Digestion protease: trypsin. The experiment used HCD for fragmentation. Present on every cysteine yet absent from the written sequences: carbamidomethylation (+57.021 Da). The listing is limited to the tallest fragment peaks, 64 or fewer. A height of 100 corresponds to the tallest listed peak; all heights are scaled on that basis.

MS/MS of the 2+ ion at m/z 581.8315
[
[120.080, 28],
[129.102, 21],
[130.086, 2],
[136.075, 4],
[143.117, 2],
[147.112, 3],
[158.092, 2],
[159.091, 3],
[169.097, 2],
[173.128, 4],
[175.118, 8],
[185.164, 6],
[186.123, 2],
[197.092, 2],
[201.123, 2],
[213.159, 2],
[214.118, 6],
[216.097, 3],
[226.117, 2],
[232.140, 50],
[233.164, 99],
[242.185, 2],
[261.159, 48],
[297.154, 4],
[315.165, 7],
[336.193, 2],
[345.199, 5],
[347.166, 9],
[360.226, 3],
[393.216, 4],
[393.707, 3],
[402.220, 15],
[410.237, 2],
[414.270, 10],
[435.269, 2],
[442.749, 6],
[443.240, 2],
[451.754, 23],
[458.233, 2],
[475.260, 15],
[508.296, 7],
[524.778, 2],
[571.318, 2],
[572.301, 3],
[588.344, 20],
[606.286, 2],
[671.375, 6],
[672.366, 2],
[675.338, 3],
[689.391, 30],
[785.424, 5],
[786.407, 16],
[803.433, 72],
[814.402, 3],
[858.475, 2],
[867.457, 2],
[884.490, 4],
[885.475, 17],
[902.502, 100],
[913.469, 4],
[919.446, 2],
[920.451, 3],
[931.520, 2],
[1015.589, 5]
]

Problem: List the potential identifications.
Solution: FIVNTLKDGR - 99%

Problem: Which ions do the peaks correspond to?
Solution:
120.080,imm. F
158.092,y1-NH3
175.118,y1
185.164,IV-CO internal
186.123,VN-CO internal
213.159,IV internal
214.118,VN internal
216.097,NT internal
232.140,y2
233.164,a2
242.185,LK internal
261.159,b2
297.154,VNT-H2O internal
315.165,VNT internal
336.193,y6-H2O^2
345.199,y6^2
347.166,y3
360.226,b3
393.216,y7-H2O^2
393.707,y7-NH3^2
402.220,y7^2
442.749,y8-H2O^2
443.240,y8-NH3^2
451.754,y8^2
458.233,y4-NH3
475.260,y4
508.296,y9^2
571.318,y5-NH3
588.344,y5
671.375,b6-NH3
672.366,y6-NH3
689.391,y6
785.424,y7-H2O
786.407,y7-NH3
803.433,y7
884.490,y8-H2O
885.475,y8-NH3
902.502,y8
931.520,b8
1015.589,y9